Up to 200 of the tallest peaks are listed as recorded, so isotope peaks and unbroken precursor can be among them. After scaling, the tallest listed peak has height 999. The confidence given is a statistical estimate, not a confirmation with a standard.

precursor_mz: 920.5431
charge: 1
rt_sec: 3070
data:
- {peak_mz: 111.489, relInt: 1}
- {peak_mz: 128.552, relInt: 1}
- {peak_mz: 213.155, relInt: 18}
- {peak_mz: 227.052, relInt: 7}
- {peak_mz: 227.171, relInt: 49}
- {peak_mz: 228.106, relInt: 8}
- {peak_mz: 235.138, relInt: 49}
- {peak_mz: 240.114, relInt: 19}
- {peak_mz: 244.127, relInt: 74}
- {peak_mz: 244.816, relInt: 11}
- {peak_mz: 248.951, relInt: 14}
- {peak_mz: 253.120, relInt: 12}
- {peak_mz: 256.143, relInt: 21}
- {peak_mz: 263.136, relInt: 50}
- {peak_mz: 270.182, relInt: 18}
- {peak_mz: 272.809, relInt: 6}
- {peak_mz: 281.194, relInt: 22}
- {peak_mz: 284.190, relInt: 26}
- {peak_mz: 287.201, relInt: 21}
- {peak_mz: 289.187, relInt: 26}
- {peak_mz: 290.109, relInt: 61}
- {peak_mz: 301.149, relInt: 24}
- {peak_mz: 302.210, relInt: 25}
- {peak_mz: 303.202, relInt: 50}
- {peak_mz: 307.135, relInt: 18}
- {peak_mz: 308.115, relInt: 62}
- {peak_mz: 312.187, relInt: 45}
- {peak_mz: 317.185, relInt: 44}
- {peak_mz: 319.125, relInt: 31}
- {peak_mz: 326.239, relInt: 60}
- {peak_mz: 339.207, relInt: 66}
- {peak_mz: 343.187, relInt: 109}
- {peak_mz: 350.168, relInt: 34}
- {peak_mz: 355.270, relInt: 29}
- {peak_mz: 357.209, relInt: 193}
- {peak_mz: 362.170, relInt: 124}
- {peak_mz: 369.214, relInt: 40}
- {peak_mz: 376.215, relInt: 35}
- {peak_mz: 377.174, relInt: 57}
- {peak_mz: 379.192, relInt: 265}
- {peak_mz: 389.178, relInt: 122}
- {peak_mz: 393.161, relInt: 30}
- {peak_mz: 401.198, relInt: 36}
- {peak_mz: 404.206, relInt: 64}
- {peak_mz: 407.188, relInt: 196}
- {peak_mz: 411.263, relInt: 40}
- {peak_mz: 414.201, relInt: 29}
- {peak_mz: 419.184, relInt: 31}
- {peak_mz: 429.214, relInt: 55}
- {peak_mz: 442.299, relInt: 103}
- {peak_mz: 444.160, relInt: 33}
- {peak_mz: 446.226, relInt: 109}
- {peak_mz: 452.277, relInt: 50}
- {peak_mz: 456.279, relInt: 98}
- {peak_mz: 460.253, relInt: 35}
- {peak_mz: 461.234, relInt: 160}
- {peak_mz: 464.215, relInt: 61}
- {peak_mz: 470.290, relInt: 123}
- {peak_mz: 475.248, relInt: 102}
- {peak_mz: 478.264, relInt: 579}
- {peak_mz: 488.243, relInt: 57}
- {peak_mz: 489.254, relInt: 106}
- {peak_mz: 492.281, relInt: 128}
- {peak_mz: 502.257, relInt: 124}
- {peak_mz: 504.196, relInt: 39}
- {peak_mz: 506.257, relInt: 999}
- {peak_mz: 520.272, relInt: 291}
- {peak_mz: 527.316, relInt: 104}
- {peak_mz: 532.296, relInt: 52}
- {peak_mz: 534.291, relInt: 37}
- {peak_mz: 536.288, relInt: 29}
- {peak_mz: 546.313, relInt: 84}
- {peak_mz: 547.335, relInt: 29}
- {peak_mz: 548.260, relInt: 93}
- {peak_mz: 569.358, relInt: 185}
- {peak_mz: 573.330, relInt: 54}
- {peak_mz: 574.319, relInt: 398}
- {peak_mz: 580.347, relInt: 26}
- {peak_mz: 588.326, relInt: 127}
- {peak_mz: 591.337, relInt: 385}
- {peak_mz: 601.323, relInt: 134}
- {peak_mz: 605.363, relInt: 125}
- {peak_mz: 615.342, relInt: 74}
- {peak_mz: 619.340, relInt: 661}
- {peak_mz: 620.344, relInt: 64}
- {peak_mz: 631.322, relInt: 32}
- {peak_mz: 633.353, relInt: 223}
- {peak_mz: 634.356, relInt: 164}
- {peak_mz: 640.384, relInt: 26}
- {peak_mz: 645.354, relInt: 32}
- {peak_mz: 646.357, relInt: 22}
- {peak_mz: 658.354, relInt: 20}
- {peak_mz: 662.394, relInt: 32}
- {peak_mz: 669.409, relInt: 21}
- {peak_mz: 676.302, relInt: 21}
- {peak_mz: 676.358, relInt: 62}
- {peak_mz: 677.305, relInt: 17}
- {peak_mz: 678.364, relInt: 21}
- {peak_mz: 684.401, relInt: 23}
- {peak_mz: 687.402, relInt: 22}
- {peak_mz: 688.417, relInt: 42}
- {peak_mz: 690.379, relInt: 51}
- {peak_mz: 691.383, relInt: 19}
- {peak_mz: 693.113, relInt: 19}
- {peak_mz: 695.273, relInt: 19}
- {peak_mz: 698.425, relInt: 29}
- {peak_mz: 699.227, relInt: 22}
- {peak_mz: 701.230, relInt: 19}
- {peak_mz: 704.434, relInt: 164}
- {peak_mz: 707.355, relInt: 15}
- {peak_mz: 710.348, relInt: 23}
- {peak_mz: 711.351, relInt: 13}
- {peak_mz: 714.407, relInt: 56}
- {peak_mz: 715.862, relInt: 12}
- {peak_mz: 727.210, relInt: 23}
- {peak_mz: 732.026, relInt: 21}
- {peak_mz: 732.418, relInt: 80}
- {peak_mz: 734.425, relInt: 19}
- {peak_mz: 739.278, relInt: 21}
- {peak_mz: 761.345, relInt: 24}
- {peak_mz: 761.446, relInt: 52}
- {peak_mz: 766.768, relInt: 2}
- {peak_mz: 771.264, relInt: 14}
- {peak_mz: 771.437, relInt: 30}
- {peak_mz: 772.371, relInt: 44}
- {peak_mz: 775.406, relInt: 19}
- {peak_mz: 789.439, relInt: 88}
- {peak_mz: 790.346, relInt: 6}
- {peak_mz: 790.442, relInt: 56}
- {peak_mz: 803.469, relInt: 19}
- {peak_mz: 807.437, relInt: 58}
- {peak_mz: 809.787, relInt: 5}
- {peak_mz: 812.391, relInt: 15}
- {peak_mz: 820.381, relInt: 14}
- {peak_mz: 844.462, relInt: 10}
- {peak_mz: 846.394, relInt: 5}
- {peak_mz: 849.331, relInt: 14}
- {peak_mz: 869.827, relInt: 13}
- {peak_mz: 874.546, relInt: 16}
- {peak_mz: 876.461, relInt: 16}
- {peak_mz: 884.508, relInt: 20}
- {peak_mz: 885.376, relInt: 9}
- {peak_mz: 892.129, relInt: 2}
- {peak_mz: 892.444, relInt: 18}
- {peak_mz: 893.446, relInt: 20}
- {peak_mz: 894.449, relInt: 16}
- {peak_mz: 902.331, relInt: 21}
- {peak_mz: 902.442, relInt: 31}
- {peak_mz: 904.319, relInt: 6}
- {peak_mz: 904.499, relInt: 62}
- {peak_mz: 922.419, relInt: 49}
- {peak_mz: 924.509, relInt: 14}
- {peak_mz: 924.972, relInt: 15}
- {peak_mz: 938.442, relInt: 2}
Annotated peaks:
263.136,b2
350.168,b3
407.188,b4
506.257,b5
619.340,b6
732.418,b7
789.439,b8
284.190,y3-H2O
803.469,y8-H2O
389.178,b4-H2O
488.243,b5-H2O
601.323,b6-H2O
714.407,b7-H2O
771.437,b8-H2O
235.138,a2
379.192,a4
478.264,a5
591.337,a6
704.434,a7
761.446,a8
244.127,internal-SGV
270.182,internal-GVI
326.239,internal-VIL
357.209,internal-SGVI
620.344,b6 iso1
790.442,b8 iso1
Possible peptides:
1) VYSGVILGI (confidence 99%)
PTMs: none | Matched intensity: 43% | Species: Homo sapiens | Precursor neutral mass: 919.536 Da

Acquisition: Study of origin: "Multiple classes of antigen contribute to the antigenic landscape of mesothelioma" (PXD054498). The biological source of the sample is Homo sapiens. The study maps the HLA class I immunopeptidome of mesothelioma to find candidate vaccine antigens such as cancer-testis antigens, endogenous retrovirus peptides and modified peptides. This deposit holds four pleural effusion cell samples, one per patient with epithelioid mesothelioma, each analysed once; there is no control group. Sample details: material: pleural effusion cells; clinical group: epithelioid malignant pleural mesothelioma; extract: HLA class I peptides (W6/32 immunoprecipitation). These peptides were analyzed without prior protease digestion. The measurements were made on Bruker Daltonics timsTOF series.